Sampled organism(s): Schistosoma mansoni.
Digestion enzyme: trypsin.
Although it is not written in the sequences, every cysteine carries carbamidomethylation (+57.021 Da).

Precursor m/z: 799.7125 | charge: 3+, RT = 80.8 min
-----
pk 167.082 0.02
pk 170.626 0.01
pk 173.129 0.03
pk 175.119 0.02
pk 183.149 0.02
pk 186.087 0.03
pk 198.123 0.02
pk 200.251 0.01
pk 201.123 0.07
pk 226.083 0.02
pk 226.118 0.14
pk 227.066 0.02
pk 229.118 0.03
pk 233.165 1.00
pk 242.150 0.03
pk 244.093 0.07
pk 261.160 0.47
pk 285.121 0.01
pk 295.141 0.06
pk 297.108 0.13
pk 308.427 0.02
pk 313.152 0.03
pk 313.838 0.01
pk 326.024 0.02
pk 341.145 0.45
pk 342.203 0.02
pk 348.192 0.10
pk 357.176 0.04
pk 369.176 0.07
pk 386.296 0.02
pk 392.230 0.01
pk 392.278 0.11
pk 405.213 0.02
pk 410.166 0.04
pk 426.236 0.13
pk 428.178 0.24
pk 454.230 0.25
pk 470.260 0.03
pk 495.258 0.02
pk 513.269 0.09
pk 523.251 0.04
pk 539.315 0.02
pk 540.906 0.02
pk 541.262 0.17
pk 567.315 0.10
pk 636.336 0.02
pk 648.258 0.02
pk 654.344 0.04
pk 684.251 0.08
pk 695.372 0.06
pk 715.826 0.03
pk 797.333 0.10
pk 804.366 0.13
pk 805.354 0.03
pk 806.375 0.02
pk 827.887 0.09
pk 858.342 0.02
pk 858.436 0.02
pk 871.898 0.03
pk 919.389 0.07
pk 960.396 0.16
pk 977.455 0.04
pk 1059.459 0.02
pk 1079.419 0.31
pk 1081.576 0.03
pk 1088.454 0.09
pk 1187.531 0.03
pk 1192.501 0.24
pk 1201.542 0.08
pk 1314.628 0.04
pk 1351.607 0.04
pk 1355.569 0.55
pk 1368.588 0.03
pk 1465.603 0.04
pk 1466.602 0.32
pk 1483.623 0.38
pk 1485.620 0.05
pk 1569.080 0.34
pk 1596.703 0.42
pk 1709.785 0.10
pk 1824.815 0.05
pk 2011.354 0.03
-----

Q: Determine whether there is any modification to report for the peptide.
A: The answer is no.

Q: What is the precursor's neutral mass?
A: Using (m/z − 1.00728) × 3, the mass is 2396.116 Da.

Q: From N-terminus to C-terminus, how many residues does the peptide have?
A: It contains 19 residues.

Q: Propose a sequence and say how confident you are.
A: FLSPQDIIQYLCDRHDVYD - 99%

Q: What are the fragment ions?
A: 297.108 y2 +YD, 648.258 y5 +HDV, 804.366 y6 +R, 919.389 y7 +D, 1079.419 y8 +C, 1192.501 y9 +L, 1355.569 y10 +Y, 1483.623 y11 +Q, 1596.703 y12 +I, 1709.785 y13 +I, 1824.815 y14 +D, 261.160 b2 +FL, 348.192 b3 +S, 1465.603 y11-18, 1466.602 y11-17, 233.165 a2, 173.129 internal LS-28, 198.123 internal PQ-28, 201.123 internal LS, 226.118 internal PQ, 229.118 internal DI, 242.150 internal IQ, 244.093 internal QD, 295.141 internal SPQ-18, 313.152 internal SPQ, 341.145 internal PQD, 342.203 internal DII, 357.176 internal QDI, 405.213 internal IQY, 426.236 internal LSPQ, 428.178 internal SPQD, 454.230 internal PQDI, 470.260 internal QDII, 567.315 internal PQDII, 695.372 internal PQDIIQ

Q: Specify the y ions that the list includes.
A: y2, y5, y6, y7, y8, y9, y10, y11, y12, y13 and y14.

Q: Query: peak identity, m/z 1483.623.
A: The peak at m/z 1483.623 is y11: the last 11 residues (QYLCDRHDVYD), charge 1+.

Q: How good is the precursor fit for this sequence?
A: Error +2.1 ppm vs. calculated m/z 799.7108.

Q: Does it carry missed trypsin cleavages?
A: After R14; 1 in total.